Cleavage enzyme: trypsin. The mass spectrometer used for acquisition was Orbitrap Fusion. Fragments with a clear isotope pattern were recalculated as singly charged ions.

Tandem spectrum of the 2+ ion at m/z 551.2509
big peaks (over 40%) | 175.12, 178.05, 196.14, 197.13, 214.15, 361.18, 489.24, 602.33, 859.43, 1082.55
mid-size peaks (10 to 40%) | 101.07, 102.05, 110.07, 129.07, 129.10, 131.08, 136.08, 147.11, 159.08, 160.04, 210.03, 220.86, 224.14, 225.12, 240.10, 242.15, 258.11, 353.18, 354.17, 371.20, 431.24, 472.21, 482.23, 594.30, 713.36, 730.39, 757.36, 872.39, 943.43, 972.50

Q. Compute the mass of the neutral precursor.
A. Mass (neutral) 1100.487 Da, computed as (m/z − 1.00728) × 2.

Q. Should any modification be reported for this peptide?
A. The answer is no.

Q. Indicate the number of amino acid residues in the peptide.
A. Its length is 11 residues.

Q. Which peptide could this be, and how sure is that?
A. SAADYYAAGGR, probability 0.99

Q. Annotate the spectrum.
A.
175.12: y1
159.08: b2
136.08: immonium Y
594.30: y6
131.08: a2
431.24: y5
472.21: y9++
258.11: internal-AAD
943.43: y9
757.36: y7
872.39: y8